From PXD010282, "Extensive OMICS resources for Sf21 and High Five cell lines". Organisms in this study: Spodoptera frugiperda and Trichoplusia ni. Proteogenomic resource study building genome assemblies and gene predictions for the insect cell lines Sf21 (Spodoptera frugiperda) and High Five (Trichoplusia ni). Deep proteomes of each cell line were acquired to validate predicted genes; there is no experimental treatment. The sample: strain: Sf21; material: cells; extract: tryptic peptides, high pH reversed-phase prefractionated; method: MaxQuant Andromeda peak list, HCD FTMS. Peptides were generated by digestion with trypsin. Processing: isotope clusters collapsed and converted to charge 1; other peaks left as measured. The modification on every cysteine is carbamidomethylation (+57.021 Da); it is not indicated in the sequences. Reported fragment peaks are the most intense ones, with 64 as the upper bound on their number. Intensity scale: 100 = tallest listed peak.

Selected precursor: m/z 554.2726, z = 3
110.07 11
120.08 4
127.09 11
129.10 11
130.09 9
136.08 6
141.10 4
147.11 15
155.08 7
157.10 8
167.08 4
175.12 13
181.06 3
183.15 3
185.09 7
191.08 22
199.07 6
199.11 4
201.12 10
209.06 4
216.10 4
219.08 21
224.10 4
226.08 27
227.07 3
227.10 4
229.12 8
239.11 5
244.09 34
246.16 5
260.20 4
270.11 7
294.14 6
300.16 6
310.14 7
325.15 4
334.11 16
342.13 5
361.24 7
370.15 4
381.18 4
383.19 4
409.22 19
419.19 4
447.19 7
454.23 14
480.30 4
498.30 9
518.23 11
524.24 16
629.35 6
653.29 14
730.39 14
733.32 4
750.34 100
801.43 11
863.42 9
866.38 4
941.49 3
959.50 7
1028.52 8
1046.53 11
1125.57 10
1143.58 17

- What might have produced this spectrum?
  M(+15.99)ADLAPSGTATMHTIK
Estimated confidence: high

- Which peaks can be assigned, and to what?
  a2 at 191.08; b2 at 219.08; y11 at 1143.58; b3 at 334.11; y1 at 147.11; y6 at 730.39; b5-CH4SO at 454.23; y10 at 1046.53; b5 at 518.23; y7 at 801.43; Imm-H at 110.07; y1-H2O at 129.10; y11-H2O at 1125.57; y1-NH3 at 130.09; y4 at 498.30; y10-H2O at 1028.52; y9 at 959.50; b4 at 447.19; b2-CH4SO at 155.08; y3 at 361.24; b3-CH4SO at 270.11; y5 at 629.35; ADL internal at 300.16; TMH internal at 370.15; y2 at 260.20; a4 at 419.19; y4-H2O at 480.30; b4-CH4SO at 383.19; y9-H2O at 941.49

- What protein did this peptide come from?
  Golgi SNAP receptor complex member 1 (LOC118274540, A0A2H1WCX5, Spodoptera frugiperda), residues 77 to 92; the same sequence is also encoded elsewhere (other genes: 1).

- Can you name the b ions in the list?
  b2, b3, b4 and b5.

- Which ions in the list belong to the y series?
  y1, y2, y3, y4, y5, y6, y7, y9, y10 and y11.

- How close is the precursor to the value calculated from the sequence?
  Referenced to the computed m/z of 554.2726, the error is 0.0 ppm.